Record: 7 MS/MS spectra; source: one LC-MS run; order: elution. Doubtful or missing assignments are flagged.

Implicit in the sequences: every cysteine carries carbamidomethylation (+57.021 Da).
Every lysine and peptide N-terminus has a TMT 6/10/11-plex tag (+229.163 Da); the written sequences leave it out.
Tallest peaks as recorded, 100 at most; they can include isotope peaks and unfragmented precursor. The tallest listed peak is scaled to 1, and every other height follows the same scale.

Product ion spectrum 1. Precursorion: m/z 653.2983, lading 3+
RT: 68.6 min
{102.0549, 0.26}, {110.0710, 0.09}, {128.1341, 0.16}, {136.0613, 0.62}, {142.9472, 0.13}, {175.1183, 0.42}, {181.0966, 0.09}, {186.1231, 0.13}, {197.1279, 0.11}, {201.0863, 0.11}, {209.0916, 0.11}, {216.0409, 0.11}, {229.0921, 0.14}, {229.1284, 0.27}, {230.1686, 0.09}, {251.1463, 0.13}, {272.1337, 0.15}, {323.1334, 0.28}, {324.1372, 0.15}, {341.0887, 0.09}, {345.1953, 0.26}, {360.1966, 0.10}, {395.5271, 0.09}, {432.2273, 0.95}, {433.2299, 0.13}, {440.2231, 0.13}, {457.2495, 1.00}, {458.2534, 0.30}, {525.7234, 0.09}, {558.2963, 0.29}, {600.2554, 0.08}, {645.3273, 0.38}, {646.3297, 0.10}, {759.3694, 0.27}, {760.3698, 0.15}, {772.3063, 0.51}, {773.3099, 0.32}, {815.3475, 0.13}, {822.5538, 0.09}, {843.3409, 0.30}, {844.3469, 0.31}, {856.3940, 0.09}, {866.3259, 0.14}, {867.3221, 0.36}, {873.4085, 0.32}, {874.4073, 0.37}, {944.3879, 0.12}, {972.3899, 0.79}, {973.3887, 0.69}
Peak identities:
- 175.1183: y1 +R
- 360.1966: y3 +AN
- 457.2495: y4 +P
- 229.1284: y4^2
- 558.2963: y5 +T
- 645.3273: y6 +S
- 759.3694: y7 +N
- 873.4085: y8 +N
- 345.1953: b1 +D
- 432.2273: b2 +S
- 772.3063: b4 +PY[+79.9663]
- 843.3409: b5 +A
- 972.3899: b6 +E
- 272.1337: y2-17
- 440.2231: y4-17
- 856.3940: y8-17
- 815.3475: a5
- 944.3879: a6
- 201.0863: internal AE
- 229.0921: internal NN
- 341.0887: internal PY[+79.9663]
- 102.0549: immonium E
- 216.0409: immonium Y(ph)
- 230.1686: tag ion
- 128.1341: reporter
- 433.2299: b2 13C
- 458.2534: y4 13C
- 646.3297: y6 13C
- 760.3698: y7 13C
- 773.3099: b4 13C
- 844.3469: b5 13C
- 973.3887: b6 13C
Likeliest peptide: DSPY[+79.9663]AEINNSTPANR (confidence 95%)
Error: -2.6 ppm; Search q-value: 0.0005; Protein: Multiple epidermal growth factor-like domains protein 10 (Megf10, Q6DIB5)

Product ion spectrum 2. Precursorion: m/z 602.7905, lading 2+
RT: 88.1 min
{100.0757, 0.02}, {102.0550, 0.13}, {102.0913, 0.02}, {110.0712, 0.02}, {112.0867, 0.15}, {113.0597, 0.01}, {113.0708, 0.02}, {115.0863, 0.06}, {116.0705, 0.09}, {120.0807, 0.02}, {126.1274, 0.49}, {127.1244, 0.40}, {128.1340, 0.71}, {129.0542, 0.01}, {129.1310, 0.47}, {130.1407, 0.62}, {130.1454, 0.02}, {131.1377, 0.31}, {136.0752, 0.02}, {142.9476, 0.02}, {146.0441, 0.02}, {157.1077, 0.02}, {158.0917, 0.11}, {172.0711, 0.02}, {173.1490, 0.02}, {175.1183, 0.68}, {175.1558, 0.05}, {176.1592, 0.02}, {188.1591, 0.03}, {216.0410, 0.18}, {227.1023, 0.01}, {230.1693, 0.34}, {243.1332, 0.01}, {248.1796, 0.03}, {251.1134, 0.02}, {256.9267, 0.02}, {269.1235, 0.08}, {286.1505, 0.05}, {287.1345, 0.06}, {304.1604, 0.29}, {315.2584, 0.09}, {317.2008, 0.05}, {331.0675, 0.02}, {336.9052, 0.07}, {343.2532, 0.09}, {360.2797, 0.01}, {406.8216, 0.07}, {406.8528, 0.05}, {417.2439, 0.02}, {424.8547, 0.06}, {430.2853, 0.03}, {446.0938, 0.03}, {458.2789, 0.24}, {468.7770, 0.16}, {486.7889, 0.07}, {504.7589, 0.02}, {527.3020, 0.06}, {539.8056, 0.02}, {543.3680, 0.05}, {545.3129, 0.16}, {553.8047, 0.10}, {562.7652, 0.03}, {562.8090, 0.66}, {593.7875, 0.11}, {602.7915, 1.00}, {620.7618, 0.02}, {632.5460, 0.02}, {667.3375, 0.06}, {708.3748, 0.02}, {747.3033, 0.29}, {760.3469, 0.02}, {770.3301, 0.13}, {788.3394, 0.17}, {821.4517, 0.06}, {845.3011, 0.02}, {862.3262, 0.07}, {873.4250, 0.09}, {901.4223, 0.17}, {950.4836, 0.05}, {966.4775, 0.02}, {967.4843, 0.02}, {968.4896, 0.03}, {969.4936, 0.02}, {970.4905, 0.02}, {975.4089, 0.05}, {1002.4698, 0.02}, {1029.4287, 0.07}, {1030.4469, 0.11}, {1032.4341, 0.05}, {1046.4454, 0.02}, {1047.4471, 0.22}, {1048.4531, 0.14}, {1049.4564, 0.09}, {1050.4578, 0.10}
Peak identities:
- 175.1183: y1 +R
- 304.1604: y2 +E
- 417.2439: y3 +I
- 747.3033: y5 +SY[+79.9663]
- 862.3262: y6 +D
- 343.2532: b1 +I
- 458.2789: b2 +D
- 545.3129: b3 +S
- 788.3394: b4 +Y[+79.9663]
- 901.4223: b5 +I
- 157.1077: y1-18
- 158.0917: y1-17
- 286.1505: y2-18
- 287.1345: y2-17
- 845.3011: y6-17
- 527.3020: b3-18
- 770.3301: b4-18
- 315.2584: a1
- 430.2853: a2
- 760.3469: a4
- 873.4250: a5
- 553.8047: precursor-98^2
- 593.7875: precursor-18^2
- 602.7915: precursor^2
- 243.1332: internal IE
- 331.0675: internal SY[+79.9663]
- 446.0938: internal DSY[+79.9663]
- 102.0550: immonium E
- 112.0867: immonium R-17
- 136.0752: immonium Y
- 216.0410: immonium Y(ph)
- 230.1693: tag ion
- 126.1274: reporter
- 127.1244: reporter
- 128.1340: reporter
- 129.1310: reporter
- 130.1407: reporter
- 130.1454: reporter
- 131.1377: reporter
Likeliest peptide: IDSY[+79.9663]IER (confidence 99%)
Error: -6.2 ppm; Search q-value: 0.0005; Protein: Mast/stem cell growth factor receptor Kit (Kit, P05532)

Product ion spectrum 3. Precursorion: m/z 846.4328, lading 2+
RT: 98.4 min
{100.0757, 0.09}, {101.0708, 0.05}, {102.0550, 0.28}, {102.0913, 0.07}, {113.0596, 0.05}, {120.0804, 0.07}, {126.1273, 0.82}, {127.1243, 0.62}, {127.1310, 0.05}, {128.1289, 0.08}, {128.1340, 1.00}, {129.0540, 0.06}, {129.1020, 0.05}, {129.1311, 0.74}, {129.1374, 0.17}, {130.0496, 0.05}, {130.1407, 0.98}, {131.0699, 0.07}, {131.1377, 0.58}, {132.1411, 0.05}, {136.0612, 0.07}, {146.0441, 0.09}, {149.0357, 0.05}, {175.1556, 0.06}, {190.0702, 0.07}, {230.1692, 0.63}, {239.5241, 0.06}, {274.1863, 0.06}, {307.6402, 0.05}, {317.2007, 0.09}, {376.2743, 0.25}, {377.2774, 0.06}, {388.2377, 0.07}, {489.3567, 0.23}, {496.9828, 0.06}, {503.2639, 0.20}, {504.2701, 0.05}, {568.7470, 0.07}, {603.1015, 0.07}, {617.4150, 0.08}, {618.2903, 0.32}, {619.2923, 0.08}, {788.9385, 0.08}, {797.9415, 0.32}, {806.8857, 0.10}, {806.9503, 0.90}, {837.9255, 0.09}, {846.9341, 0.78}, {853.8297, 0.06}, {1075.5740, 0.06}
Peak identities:
- 376.2743: y1 +K
- 489.3567: y2 +L
- 617.4150: y3 +Q
- 317.2007: b1 +S
- 388.2377: b2 +A
- 503.2639: b3 +D
- 618.2903: b4 +D
- 837.9255: precursor-17^2
- 101.0708: immonium Q
- 230.1692: tag ion
- 126.1273: reporter
- 127.1243: reporter
- 127.1310: reporter
- 128.1289: reporter
- 128.1340: reporter
- 129.1311: reporter
- 129.1374: reporter
- 130.1407: reporter
- 131.1377: reporter
- 132.1411: reporter 13C
- 377.2774: y1 13C
- 504.2701: b3 13C
- 619.2923: b4 13C
Likeliest peptide: SADDTY[+79.9663]LQLK (confidence 65%) or SADDT[+79.9663]YLQLK (confidence 35%)
The doubt is over which residue is modified.
Protein: Pleckstrin homology domain-containing family A member 7 (Plekha7, Q3UIL6)

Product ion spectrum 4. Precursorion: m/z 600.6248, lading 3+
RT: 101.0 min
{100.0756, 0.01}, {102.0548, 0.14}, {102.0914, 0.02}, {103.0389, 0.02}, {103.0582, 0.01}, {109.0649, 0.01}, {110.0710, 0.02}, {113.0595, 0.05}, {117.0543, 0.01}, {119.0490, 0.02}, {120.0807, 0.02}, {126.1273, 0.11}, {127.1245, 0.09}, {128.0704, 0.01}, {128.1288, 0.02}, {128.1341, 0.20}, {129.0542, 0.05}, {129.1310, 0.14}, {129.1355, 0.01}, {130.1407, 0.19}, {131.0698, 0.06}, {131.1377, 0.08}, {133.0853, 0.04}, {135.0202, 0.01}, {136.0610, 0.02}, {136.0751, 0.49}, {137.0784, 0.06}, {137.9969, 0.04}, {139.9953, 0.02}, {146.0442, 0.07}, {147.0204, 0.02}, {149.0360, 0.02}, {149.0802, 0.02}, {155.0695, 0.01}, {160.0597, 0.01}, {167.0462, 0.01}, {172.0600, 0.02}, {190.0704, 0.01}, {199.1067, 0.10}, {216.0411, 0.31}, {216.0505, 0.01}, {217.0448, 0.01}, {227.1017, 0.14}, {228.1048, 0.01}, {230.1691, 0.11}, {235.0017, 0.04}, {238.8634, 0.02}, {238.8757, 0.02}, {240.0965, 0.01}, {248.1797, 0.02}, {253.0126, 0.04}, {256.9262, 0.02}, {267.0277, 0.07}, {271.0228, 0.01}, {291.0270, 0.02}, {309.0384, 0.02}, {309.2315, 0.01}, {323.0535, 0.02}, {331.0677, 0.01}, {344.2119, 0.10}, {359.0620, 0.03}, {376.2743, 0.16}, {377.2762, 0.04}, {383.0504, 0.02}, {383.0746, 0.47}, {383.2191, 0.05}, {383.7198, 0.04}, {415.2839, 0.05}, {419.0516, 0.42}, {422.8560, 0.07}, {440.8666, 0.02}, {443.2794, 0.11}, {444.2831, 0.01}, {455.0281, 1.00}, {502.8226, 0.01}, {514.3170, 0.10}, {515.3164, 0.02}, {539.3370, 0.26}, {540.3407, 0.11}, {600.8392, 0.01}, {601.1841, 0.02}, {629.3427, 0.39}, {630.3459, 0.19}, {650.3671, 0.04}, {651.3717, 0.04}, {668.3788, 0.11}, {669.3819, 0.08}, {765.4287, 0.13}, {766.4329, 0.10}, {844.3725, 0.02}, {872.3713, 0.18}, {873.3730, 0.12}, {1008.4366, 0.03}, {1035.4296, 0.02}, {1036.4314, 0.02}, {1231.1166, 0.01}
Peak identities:
- 376.2743: y1 +K
- 539.3370: y2 +Y
- 668.3788: y3 +E
- 765.4287: y4 +P
- 383.2191: y4^2
- 344.2119: b1 +N
- 443.2794: b2 +V
- 514.3170: b3 +A
- 629.3427: b4 +D
- 872.3713: b5 +Y[+79.9663]
- 1035.4296: b6 +Y
- 650.3671: y3-18
- 415.2839: a2
- 844.3725: a5
- 102.0548: immonium E
- 136.0751: immonium Y
- 216.0411: immonium Y(ph)
- 230.1691: tag ion
- 126.1273: reporter
- 127.1245: reporter
- 128.1288: reporter
- 128.1341: reporter
- 129.1310: reporter
- 129.1355: reporter
- 130.1407: reporter
- 131.1377: reporter
- 103.0582: immonium E 13C
- 137.0784: immonium Y 13C
- 217.0448: immonium Y(ph) 13C
- 377.2762: y1 13C
- 383.7198: y4^2 13C
- 444.2831: b2 13C
- 515.3164: b3 13C
- 540.3407: y2 13C
- 630.3459: b4 13C
- 669.3819: y3 13C
- 766.4329: y4 13C
- 873.3730: b5 13C
- 1036.4314: b6 13C
Likeliest peptide: NVADY[+79.9663]YPEYK (confidence 98%)
Error: -3.3 ppm; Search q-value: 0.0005; Protein: V-type proton ATPase subunit d 1 (Atp6v0d1, P51863)

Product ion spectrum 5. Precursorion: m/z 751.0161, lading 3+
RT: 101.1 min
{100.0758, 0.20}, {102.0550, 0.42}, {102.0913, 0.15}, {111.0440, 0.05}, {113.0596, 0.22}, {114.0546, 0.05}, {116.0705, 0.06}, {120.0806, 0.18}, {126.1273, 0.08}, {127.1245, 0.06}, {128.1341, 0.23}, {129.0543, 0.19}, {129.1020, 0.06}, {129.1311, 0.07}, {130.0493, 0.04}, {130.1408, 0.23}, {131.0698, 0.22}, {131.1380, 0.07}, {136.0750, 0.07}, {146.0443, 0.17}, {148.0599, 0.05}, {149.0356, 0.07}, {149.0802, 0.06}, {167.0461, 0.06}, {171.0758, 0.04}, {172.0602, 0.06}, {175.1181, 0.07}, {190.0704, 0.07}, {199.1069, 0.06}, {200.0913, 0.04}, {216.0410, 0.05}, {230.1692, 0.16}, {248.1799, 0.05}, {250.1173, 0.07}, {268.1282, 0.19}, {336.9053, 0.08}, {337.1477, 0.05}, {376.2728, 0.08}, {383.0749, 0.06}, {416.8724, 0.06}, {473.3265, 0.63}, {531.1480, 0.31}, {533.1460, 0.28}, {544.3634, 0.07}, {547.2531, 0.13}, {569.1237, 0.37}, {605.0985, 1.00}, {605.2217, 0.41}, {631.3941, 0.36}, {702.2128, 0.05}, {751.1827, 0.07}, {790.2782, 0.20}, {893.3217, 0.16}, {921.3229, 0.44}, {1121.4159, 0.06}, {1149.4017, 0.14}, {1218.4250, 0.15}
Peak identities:
- 376.2728: y1 +K
- 473.3265: y2 +P
- 544.3634: y3 +A
- 631.3941: y4 +S
- 547.2531: b3 +SDD
- 790.2782: b4 +Y[+79.9663]
- 921.3229: b5 +M
- 1149.4017: b7 +PM
- 1218.4250: b8-18
- 893.3217: a5
- 1121.4159: a7
- 136.0750: immonium Y
- 216.0410: immonium Y(ph)
- 230.1692: tag ion
- 126.1273: reporter
- 127.1245: reporter
- 128.1341: reporter
- 129.1311: reporter
- 130.1408: reporter
- 131.1380: reporter
Likeliest peptide: SDDY[+79.9663]MPMSPTSVSAPK (confidence 99%)
Error: -4.0 ppm; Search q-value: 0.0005; Protein: Insulin receptor substrate 2 (Irs2, P81122)

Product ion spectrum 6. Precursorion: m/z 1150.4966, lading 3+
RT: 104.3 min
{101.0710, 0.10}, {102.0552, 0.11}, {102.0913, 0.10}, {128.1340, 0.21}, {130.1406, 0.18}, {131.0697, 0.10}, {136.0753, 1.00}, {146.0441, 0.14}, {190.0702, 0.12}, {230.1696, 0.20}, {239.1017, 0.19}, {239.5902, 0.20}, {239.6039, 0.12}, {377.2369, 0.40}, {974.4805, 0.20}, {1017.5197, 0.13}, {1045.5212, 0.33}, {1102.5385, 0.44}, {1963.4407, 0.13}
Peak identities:
- 239.1017: y2 +YG
- 377.2369: b1 +F
- 974.4805: b8
- 1045.5212: b9 +A
- 1102.5385: b10 +G
- 1017.5197: a9
- 101.0710: immonium Q
- 102.0552: immonium E
- 136.0753: immonium Y
- 230.1696: tag ion
- 128.1340: reporter
- 130.1406: reporter
Likeliest peptide: FPSGNQGGAGPSQGSGGGTGGSVYTEDNDDDLYG (confidence 60%)

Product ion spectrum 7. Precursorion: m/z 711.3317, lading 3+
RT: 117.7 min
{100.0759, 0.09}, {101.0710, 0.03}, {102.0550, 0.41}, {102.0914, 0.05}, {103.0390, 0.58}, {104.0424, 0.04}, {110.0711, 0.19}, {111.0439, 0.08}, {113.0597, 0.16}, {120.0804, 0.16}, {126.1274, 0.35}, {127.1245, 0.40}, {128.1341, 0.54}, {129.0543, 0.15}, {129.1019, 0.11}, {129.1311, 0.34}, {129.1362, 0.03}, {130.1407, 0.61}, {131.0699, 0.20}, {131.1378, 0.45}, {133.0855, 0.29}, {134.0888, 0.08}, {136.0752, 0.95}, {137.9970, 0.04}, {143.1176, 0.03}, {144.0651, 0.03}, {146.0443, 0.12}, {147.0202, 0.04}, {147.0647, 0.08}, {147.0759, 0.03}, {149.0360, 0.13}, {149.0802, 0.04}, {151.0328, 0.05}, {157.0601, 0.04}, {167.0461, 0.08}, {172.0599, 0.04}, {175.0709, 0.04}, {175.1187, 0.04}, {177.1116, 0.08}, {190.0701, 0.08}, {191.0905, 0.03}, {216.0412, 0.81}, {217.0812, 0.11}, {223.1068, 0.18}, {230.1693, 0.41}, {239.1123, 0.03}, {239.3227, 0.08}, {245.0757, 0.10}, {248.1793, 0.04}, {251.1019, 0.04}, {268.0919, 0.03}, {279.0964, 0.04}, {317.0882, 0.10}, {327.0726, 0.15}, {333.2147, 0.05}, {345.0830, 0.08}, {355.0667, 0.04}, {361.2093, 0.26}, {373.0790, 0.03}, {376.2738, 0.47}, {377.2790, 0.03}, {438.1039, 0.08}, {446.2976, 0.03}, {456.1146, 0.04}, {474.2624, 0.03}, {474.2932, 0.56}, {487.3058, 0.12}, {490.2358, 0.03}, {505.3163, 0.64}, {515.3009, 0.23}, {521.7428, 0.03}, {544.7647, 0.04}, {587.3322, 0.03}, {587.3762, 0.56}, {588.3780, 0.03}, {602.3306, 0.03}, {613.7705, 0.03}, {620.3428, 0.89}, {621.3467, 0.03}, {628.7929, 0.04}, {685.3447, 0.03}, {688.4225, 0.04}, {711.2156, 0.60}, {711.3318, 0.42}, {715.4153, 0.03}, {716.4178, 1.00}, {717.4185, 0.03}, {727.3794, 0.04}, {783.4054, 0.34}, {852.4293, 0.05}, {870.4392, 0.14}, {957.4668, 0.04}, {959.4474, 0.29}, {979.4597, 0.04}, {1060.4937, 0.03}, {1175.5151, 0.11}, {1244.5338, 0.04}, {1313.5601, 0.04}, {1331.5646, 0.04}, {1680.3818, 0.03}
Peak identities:
- 376.2738: y1 +K
- 505.3163: y2 +E
- 620.3428: y3 +D
- 783.4054: y4 +Y
- 870.4392: y5 +S
- 957.4668: y6 +S
- 361.2093: b1 +M
- 474.2932: b2 +L
- 587.3762: b3 +L
- 716.4178: b4 +E
- 959.4474: b5 +Y[+79.9663]
- 1060.4937: b6 +T
- 1175.5151: b7 +D
- 487.3058: y2-18
- 602.3306: y3-18
- 852.4293: y5-18
- 1244.5338: b8-18
- 1331.5646: b9-18
- 333.2147: a1
- 446.2976: a2
- 688.4225: a4
- 711.3318: precursor^3
- 147.0759: internal SS-28
- 157.0601: internal SS-18
- 175.0709: internal SS
- 217.0812: internal TD
- 223.1068: internal SY-28
- 245.0757: internal DE
- 251.1019: internal SY
- 279.0964: internal YD
- 317.0882: internal Y[+79.9663]T-28
- 327.0726: internal Y[+79.9663]T-18
- 345.0830: internal Y[+79.9663]T
- 355.0667: internal EY[+79.9663]-18
- 373.0790: internal EY[+79.9663]
- 102.0550: immonium E
- 136.0752: immonium Y
- 216.0412: immonium Y(ph)
- 230.1693: tag ion
- 126.1274: reporter
- 127.1245: reporter
- 128.1341: reporter
- 129.1311: reporter
- 129.1362: reporter
- 130.1407: reporter
- 131.1378: reporter
- 377.2790: y1 13C
- 588.3780: b3 13C
- 621.3467: y3 13C
- 717.4185: b4 13C
Likeliest peptide: MLLEY[+79.9663]TDSSYDEK (confidence 99%)
Error: -4.9 ppm; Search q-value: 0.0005; Protein: Glutathione S-transferase Mu 1 (Gstm1, P10649)

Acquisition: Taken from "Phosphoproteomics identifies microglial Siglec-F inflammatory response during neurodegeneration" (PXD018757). The sample derives from Mus musculus. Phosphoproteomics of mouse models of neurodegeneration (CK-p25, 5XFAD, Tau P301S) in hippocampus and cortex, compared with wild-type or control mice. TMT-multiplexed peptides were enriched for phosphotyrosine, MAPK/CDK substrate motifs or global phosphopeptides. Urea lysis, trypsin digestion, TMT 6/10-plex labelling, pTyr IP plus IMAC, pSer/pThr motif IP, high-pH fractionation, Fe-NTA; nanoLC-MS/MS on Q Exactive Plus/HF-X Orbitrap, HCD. Conditions of this sample: method: TMT labelled, phosphopeptide enrichment, LC-MS/MS; extract: phosphotyrosine enrichment. Digestion: trypsin. Ions fragmented via HCD.